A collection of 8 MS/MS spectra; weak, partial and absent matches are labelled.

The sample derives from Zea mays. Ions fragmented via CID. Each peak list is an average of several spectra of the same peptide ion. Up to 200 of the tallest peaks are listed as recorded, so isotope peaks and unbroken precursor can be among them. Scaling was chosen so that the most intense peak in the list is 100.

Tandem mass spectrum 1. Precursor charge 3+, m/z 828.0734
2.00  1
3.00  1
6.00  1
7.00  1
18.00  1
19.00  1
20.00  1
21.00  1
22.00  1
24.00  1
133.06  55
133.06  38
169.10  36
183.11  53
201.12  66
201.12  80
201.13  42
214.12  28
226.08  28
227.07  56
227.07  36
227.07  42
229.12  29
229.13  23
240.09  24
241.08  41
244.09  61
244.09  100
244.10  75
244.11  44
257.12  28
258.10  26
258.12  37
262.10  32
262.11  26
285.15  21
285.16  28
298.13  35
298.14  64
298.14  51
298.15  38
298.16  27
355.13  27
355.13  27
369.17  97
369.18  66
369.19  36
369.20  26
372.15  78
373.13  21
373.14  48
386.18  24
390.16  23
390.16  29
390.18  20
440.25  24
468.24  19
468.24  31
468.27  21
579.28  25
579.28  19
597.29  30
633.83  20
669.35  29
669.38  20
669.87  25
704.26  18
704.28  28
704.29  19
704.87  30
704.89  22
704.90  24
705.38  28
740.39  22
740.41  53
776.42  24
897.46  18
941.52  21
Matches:
#1 EVPAEAVKEKEAAAAAAAAGEGAQEN (60%)
Annotation: y2-H2O = 244.09, internal PAEA = 369.17, a2 = 201.12, y3-H2O = 372.15, internal PAE = 298.14, y1 = 133.06, y2 = 262.10, b9-H2O²⁺ = 468.24, b6 = 597.29, b2 = 229.12, y3 = 390.16, internal AAA = 214.12, y7 = 704.28, internal AAAA = 285.16, internal GAQ = 257.12, internal AGE = 258.10, b6-H2O = 579.28, internal AGE-H2O = 240.09, y3-NH3 = 373.13

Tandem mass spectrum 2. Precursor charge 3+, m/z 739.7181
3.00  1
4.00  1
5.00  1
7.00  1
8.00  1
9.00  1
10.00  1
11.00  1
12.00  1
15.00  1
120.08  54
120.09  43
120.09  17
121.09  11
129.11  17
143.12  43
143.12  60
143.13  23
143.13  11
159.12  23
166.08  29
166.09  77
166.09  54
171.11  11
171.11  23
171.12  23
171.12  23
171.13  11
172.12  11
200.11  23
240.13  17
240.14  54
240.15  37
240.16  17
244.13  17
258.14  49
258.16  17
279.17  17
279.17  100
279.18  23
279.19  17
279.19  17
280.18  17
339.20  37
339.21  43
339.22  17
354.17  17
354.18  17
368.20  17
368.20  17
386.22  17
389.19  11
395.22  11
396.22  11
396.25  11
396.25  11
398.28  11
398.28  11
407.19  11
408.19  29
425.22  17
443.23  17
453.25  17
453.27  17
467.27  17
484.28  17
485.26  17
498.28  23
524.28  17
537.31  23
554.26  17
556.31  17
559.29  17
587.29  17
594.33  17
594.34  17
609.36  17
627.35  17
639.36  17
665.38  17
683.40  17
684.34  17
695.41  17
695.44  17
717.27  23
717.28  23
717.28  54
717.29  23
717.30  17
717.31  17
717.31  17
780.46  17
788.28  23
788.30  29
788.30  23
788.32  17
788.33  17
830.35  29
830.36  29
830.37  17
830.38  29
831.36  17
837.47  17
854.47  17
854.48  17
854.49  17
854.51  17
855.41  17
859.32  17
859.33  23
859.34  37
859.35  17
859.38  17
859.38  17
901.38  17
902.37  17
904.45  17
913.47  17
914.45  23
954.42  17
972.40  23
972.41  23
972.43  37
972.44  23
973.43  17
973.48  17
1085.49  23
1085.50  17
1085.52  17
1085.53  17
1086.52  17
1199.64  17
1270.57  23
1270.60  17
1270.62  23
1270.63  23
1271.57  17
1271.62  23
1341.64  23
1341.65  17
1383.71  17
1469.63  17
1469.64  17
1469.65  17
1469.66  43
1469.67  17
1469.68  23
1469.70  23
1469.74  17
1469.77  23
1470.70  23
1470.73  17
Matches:
#1 GISVGAAANLLAAGGEKDDDIIF (90%)
Monoisotopic mass: 2216.1325 Da | Matched intensity: 17% | Bonds covered: 9 of 22
Annotation: y2 = 279.17, y1 = 166.09, b3-H2O = 240.14, b3 = 258.14, a2 = 143.12, b4-H2O = 339.20, b2 = 171.11, internal SVG = 244.13, b6-H2O = 467.27, b6 = 485.26, b7 = 556.31, b8 = 627.35, b10 = 854.47, b20-H2O²⁺ = 904.45, b20²⁺ = 913.47, b5-H2O = 396.22

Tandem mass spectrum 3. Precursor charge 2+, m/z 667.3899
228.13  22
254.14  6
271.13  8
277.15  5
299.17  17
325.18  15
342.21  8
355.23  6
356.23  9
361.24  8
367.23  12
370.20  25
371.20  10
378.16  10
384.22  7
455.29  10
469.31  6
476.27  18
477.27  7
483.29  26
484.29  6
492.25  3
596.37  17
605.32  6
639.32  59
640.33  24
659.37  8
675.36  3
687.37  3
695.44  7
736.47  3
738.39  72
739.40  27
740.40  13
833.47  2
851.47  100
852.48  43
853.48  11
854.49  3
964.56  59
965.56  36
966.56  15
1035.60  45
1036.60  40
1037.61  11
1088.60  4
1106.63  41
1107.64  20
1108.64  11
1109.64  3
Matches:
#1 GAVAALLVYDITK (99%)
Monoisotopic mass: 1332.7653 Da | Matched intensity: 89% | Bonds covered: 8 of 12
Annotation: y7 = 851.47, y6 = 738.39, y5 = 639.32, y8 = 964.56, y9 = 1035.60, y7 iso1 = 852.48, y10 = 1106.63, y9 iso1 = 1036.60, y8 iso1 = 965.56, y6 iso1 = 739.40, b6 = 483.29, b5 = 370.20, y5 iso1 = 640.33, b3 = 228.13, y10 iso1 = 1107.64, y4 = 476.27, b4 = 299.17, b7 = 596.37, y8 iso2 = 966.56, y6 iso2 = 740.40, y10 iso2 = 1108.64, y9 iso2 = 1037.61, y7 iso2 = 853.48, internal VYD = 378.16, a6 = 455.29, a5 = 342.21, y3 = 361.24, y4 iso1 = 477.27, b8 = 695.44, b6 iso1 = 484.29, internal VAAL = 355.23, y10-H2O = 1088.60, y10 iso3 = 1109.64, y7 iso3 = 854.49, y7-H2O = 833.47

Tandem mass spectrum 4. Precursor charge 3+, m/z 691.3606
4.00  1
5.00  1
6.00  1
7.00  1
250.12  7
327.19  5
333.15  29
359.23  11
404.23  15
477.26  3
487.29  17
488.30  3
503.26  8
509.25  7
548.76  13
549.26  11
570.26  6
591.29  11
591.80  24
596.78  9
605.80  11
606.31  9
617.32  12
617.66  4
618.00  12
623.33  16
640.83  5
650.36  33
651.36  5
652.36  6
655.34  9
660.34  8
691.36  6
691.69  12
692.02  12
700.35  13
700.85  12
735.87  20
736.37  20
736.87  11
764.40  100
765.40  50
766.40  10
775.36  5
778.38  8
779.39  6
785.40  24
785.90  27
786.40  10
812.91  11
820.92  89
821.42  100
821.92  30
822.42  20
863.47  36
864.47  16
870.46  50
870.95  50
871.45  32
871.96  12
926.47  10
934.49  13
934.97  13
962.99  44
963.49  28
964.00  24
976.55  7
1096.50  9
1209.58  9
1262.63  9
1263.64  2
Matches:
#1 FGQVAVAHN(deam)GNLVNYQALR (85%)
#2 FGQVAVAHNGN(deam)LVNYQALR (15%)
Monoisotopic mass: 2071.0599 Da | Matched intensity: 83% | Bonds covered: 14 of 18
Annotation, assuming the first: y15²⁺ iso1 = 821.42, y6 = 764.40, y15²⁺ = 820.92, y6 iso1 = 765.40, y16²⁺ = 870.46, y16²⁺ iso1 = 870.95, y18²⁺ = 962.99, y7 = 863.47, y5 = 650.36, y16²⁺ iso2 = 871.45, y15²⁺ iso2 = 821.92, b3 = 333.15, y18²⁺ iso1 = 963.49, y14²⁺ iso1 = 785.90, y14²⁺ = 785.40, y18²⁺ iso2 = 964.00, y13²⁺ = 735.87, y13²⁺ iso1 = 736.37, y15²⁺ iso3 = 822.42, y4 = 487.29, y7 iso1 = 864.47, y17³⁺ = 623.33, y17²⁺ iso1 = 934.97, y17²⁺ = 934.49, y12²⁺ = 700.35, b11²⁺ = 548.76, y12²⁺ iso1 = 700.85, y16²⁺ iso3 = 871.96, y3 = 359.23, y13²⁺ iso2 = 736.87, b11²⁺ iso1 = 549.26, y14²⁺ iso2 = 786.40, y6 iso2 = 766.40, b12-NH3²⁺ = 596.78, b12 = 1209.58, b11 = 1096.50, b7-H2O = 655.34, y11 = 1262.63, b5 = 503.26, y8 = 976.55, y5 iso1 = 651.36, internal NLV = 327.19, y4 iso1 = 488.30, y11 iso1 = 1263.64

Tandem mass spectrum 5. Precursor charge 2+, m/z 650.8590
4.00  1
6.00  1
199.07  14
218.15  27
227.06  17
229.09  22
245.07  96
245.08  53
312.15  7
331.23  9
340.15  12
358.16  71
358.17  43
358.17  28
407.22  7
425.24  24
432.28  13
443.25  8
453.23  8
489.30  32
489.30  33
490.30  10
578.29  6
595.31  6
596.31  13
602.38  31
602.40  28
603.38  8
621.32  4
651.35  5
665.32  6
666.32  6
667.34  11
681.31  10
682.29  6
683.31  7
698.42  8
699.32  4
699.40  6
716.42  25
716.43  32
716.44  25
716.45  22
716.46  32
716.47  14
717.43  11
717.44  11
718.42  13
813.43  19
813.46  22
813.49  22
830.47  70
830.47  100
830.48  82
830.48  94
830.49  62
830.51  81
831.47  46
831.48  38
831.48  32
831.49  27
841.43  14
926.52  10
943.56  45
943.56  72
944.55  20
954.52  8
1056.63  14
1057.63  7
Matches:
#1 EDLINNLGTIAK (99%)
Monoisotopic mass: 1299.7034 Da | Matched intensity: 35% | Bonds covered: 9 of 11
Annotation: y8 = 830.47, b2 = 245.07, b3 = 358.16, y9 = 943.56, y5 = 489.30, y7 = 716.43, y6 = 602.38, y2 = 218.15, y8-NH3 = 813.46, y9 iso1 = 944.55, b2-H2O = 227.06, y10 = 1056.63, y4 = 432.28, b3-H2O = 340.15, y5 iso1 = 490.30, b6-H2O = 681.31, y9-NH3 = 926.52, y3 = 331.23, y6 iso1 = 603.38, b4-H2O = 453.23, y7-H2O = 698.42, y10 iso1 = 1057.63, y8-NH3²⁺ = 407.22, y7-NH3 = 699.40, b6-NH3 = 682.29, b6 = 699.32

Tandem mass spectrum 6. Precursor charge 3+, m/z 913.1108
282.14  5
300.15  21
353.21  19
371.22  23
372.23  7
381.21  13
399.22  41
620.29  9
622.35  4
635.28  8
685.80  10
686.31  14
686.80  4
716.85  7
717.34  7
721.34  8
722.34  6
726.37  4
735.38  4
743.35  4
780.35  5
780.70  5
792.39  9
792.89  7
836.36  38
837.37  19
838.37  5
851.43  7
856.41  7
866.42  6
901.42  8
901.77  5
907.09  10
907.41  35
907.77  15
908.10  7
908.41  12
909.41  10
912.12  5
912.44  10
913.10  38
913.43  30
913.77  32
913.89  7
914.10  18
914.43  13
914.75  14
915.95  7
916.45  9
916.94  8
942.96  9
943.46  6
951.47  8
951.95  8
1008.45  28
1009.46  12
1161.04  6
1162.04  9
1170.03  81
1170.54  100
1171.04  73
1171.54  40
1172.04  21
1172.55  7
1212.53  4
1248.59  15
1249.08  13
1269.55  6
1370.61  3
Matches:
#1 ELGVPIVMHDYLTGGFTAN(deam)TTLSHY (90%)
Monoisotopic mass: 2736.3105 Da | Matched intensity: 76% | Bonds covered: 10 of 24
Annotation: y21²⁺ iso1 = 1170.54, y21²⁺ = 1170.03, y21²⁺ iso2 = 1171.04, b4 = 399.22, y21²⁺ iso3 = 1171.54, y7 = 836.36, prec³⁺ = 913.10, y8 = 907.41, prec³⁺ iso2 = 913.77, prec³⁺ iso1 = 913.43, y9 = 1008.45, a4 = 371.22, b3 = 300.15, y7 iso1 = 837.37, prec³⁺ iso3 = 914.10, y13²⁺ iso1 = 686.31, b4-H2O = 381.21, y9 iso1 = 1009.46, y8 iso1 = 908.41, prec-H2O³⁺ = 907.09, y8 iso2 = 909.41, y13²⁺ = 685.80, b17²⁺ iso1 = 916.45, y5 = 620.29, b17²⁺ iso2 = 916.94, b18²⁺ = 951.47, y6 = 721.34, y12²⁺ = 635.28, b18²⁺ iso1 = 951.95, b16-H2O²⁺ = 856.41, b17²⁺ = 915.95, a4 iso1 = 372.23, y21-H2O²⁺ = 1161.04, y12 = 1269.55, y6 iso1 = 722.34, y7 iso2 = 838.37, b3-H2O = 282.14, y11 = 1212.53, y13 = 1370.61

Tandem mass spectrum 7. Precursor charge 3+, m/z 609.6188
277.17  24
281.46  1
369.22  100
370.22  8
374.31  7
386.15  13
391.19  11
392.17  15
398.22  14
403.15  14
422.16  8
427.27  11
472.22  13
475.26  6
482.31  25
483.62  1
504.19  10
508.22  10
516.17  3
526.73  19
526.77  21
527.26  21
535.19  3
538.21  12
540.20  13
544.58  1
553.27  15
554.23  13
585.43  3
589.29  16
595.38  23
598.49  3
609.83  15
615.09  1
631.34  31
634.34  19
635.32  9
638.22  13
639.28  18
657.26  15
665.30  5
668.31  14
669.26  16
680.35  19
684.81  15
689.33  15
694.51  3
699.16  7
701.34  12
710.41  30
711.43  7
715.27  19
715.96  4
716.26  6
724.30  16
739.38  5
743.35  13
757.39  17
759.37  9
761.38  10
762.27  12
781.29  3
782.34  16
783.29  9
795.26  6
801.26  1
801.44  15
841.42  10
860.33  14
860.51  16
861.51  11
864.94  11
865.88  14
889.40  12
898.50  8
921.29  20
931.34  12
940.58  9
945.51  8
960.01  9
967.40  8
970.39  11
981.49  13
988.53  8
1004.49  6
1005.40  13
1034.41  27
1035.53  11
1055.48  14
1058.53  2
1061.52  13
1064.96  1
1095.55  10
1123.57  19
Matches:
#1 EFGSMYTDWDILPPR (90%)
Monoisotopic mass: 1825.8345 Da | Matched intensity: 20% | Bonds covered: 6 of 14
Annotation: y3 = 369.22, y6 = 710.41, y4 = 482.31, y5 = 595.38, b6 = 715.27, b4-H2O = 403.15, b8 = 931.34, y3 iso1 = 370.22, b6 iso1 = 716.26

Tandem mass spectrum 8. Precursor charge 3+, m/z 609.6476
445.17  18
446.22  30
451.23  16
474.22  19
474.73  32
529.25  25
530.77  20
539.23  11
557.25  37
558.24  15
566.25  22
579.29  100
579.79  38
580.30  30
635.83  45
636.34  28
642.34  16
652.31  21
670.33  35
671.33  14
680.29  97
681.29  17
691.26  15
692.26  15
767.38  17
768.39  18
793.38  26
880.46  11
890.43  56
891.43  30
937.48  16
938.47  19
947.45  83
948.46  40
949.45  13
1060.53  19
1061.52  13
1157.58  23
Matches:
#1 GGAEEILPLGPLNDFER (99%)
Monoisotopic mass: 1825.9210 Da | Matched intensity: 88% | Bonds covered: 9 of 16
Annotation: y10²⁺ = 579.29, y5 = 680.29, y8 = 947.45, y7 = 890.43, y11²⁺ = 635.83, y8 iso1 = 948.46, y10²⁺ iso1 = 579.79, b6 = 557.25, b7 = 670.33, y10²⁺ iso2 = 580.30, y7 iso1 = 891.43, y11²⁺ iso1 = 636.34, y6 = 793.38, a6 = 529.25, y10 = 1157.58, y4 = 566.25, b7-H2O = 652.31, y9²⁺ = 530.77, y9 = 1060.53, y8²⁺ = 474.22, b10 iso1 = 938.47, b8 = 767.38, y5 iso1 = 681.29, b10 = 937.48, y3 = 451.23, a7 = 642.34, b6 iso1 = 558.24, b7 iso1 = 671.33, y9 iso1 = 1061.52, y8 iso2 = 949.45, b6-H2O = 539.23, b9 = 880.46